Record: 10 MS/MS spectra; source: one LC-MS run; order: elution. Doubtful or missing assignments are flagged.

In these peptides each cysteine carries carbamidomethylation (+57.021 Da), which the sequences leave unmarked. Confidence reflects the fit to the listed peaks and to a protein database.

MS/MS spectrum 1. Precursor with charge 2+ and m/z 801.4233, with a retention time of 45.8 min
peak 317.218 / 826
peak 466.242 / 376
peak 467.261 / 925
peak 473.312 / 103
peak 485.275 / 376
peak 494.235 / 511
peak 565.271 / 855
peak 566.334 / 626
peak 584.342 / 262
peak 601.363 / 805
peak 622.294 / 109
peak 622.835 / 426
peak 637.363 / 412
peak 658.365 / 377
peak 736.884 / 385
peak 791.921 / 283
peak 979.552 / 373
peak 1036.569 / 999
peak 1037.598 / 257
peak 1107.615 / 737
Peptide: GVEAHAGPTPMHLRK via the M+1 peak
Assignment confidence: 0.90
Annotated peaks: 466.242 is a5, 494.235 is b5, 565.271 is b6, 622.294 is b7, 622.835 is y11^2+, 658.365 is y12^2+, 791.921 is p-H2O^2+, 979.552 is y8, 1036.569 is y9, 1107.615 is y10

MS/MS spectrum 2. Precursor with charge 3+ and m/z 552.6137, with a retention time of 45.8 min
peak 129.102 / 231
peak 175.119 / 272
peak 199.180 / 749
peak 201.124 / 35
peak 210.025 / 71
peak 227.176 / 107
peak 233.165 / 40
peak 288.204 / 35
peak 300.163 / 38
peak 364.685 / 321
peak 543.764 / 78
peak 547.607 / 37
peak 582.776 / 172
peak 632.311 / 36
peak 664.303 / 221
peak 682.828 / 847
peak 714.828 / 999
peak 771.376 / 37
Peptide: LITYGKDRDEAM[Oxidation]AR via the M+1 peak
Assignment confidence: 0.90
Annotated peaks: 175.119 is y1, 199.180 is a2, 227.176 is b2, 582.776 is y10^2+, 632.311 is y11-CH4SO^2+, 664.303 is y11^2+, 682.828 is y12-CH4SO^2+, 714.828 is y12^2+, 771.376 is y13^2+

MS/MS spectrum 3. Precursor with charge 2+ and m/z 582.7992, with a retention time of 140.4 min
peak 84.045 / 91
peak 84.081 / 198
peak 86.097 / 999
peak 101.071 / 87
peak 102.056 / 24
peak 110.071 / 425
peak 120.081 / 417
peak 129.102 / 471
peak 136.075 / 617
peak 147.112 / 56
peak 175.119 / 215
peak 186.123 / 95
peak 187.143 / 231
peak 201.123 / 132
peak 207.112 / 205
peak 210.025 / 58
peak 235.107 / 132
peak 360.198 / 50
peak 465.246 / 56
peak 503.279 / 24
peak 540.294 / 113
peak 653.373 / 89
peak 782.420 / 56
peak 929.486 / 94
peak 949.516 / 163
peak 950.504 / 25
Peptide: YAFELHLDR via the M+1 peak
Assignment confidence: 0.99
Annotated peaks: 84.045 is immonium E-H2O, 86.097 is immonium L/I, 102.056 is immonium E, 110.071 is immonium H, 120.081 is immonium F, 136.075 is immonium Y, 175.119 is y1, 207.112 is a2, 235.107 is b2, 465.246 is y7^2+, 540.294 is y4, 653.373 is y5, 782.420 is y6, 929.486 is y7

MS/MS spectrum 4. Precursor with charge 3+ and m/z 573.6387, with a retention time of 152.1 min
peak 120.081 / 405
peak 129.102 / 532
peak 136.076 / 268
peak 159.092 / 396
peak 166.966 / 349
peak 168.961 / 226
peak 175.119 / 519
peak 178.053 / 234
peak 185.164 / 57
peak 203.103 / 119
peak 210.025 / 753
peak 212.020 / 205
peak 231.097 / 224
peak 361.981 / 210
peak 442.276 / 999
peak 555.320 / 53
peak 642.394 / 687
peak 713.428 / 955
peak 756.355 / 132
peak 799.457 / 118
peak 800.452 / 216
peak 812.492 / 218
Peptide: TETVGAGASMVASLPAVR via the M+2 peak
Assignment confidence: 0.90
Annotated peaks: 175.119 is y1, 203.103 is a2, 231.097 is b2, 442.276 is y4, 642.394 is y6, 713.428 is y7, 756.355 is b9-H2O, 812.492 is y8

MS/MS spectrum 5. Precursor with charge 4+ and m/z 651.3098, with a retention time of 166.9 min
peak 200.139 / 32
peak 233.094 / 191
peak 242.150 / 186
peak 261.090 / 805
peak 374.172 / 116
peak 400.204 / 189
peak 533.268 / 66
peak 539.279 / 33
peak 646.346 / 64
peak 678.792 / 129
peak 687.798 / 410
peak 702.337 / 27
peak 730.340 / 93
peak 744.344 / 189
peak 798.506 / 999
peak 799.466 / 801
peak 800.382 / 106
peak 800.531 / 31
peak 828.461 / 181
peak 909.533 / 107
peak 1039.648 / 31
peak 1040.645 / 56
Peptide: DGHEDYIRETTGLVTDPYFSGTK via the M+1 peak
Assignment confidence: 0.60
Could also be: anything else - 0.40
Annotated peaks: 400.204 is y7^2+, 539.279 is y5, 678.792 is b12-H2O^2+, 687.798 is b12^2+, 702.337 is y6, 744.344 is b13^2+

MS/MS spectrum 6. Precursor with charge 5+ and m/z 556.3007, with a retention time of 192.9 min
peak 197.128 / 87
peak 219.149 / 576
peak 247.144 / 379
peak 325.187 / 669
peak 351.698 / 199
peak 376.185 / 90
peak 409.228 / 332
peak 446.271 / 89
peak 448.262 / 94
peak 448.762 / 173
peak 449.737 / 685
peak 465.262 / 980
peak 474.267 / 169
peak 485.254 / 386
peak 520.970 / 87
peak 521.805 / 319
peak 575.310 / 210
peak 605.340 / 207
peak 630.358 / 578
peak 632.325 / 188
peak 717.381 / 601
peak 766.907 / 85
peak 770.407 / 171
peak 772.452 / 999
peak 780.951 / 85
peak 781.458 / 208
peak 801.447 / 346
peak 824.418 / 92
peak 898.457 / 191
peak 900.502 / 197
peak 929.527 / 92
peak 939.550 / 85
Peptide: LGHTPVPVQLAIGSEDNFQGQVDLIK via the M+2 peak
Assignment confidence: 0.90
Annotated peaks: 325.187 is internal PVQ, 351.698 is b7^2+, 465.262 is b9^2+, 521.805 is b10^2+, 605.340 is b6, 772.452 is y7, 801.447 is b8, 900.502 is y8, 929.527 is b9

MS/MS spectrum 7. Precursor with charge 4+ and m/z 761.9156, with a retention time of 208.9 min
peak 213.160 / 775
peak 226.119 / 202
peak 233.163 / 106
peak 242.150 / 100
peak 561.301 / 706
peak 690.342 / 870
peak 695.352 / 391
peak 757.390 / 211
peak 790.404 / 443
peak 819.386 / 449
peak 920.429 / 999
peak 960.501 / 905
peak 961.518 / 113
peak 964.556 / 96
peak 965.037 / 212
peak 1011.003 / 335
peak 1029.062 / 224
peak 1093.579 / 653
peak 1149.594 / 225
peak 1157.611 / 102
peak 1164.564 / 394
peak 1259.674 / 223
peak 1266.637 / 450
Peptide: IVVAAAGFQEEDLDLQVEKGVLTVTGGKR via the M+2 peak
Assignment confidence: 0.60
Could also be: anything else - 0.40
Annotated peaks: 213.160 is b2, 242.150 is internal VAA, 964.556 is y18^2+, 1029.062 is y19^2+, 1093.579 is y20^2+, 1157.611 is y21^2+, 1259.674 is y23^2+

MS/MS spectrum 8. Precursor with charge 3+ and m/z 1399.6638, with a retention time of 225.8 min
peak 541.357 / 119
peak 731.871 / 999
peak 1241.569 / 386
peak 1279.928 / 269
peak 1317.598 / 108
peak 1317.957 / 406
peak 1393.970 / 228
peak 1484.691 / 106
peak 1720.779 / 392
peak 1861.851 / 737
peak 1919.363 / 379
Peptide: VFIN[Deamidated]PSVEELTHDMGQYQEGCLSVPGFYENVDRPLR
Assignment confidence: 0.25
Could also be: VFINPSVEELTHDMGQYQEGCLSVPGFYENVDRPLR via the M+1 peak - 0.15; VFINPSVEELTHDMGQ[Deamidated]YQEGCLSVPGFYENVDRPLR - 0.10; VFINPSVEELTHDMGQYQ[Deamidated]EGCLSVPGFYENVDRPLR - 0.10; anything else - 0.40
Annotated peaks for the first candidate: 541.357 is y4, 731.871 is y12^2+, 1279.928 is y33^3+, 1393.970 is p-NH3^3+, 1861.851 is y32^2+, 1919.363 is y33^2+

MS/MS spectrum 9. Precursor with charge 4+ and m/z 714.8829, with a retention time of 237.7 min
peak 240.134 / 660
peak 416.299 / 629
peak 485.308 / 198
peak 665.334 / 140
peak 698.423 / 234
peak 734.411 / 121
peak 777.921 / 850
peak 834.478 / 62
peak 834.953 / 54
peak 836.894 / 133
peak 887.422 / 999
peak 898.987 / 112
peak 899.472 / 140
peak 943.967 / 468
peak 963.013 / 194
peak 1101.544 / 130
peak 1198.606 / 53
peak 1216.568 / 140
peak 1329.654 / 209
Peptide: AISDGFNLLQELSAVNRENQLTPIGR via the M+1 peak
Assignment confidence: 0.30
Could also be: AISDGFNLLQELSAVNRENQLTPLGR via the M+1 peak - 0.30; anything else - 0.40
Annotated peaks for the first candidate: 734.411 is y13^2+, 777.921 is y14^2+, 834.478 is y15^2+, 898.987 is y16^2+, 963.013 is y17^2+, 1198.606 is b22-H2O^2+

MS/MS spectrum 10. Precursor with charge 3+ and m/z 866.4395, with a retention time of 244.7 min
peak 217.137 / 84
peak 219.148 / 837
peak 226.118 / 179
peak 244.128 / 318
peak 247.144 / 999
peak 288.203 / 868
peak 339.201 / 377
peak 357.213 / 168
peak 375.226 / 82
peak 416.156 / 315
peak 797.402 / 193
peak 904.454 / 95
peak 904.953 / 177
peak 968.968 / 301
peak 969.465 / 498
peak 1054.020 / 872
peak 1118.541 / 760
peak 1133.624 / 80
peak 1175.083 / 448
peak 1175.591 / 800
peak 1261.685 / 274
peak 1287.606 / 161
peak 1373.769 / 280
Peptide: VFIEGLEVDTVIGAYDWERDIR via the M+2 peak
Assignment confidence: 0.90
Annotated peaks: 219.148 is a2, 247.144 is b2, 288.203 is y2, 797.402 is y13^2+, 904.454 is y15^2+, 904.953 is y15^2+ M+1, 968.968 is y16^2+, 969.465 is y16^2+ M+1, 1054.020 is y18^2+, 1118.541 is y19^2+, 1175.083 is y20^2+, 1175.591 is y20^2+ M+1

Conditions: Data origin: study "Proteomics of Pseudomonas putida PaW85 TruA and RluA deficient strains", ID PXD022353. The sample comes from Pseudomonas putida KT2440. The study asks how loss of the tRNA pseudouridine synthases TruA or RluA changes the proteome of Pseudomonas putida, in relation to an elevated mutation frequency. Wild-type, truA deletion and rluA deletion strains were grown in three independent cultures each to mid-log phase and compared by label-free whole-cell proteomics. The sample: strain: PaW85 (KT2440 isogenic); material: whole cells; genotype: wild type; medium: M9 glucose + casamino acids; time: mid-log phase. The peptides come from proteins digested with trypsin. Instrument | LTQ Orbitrap XL.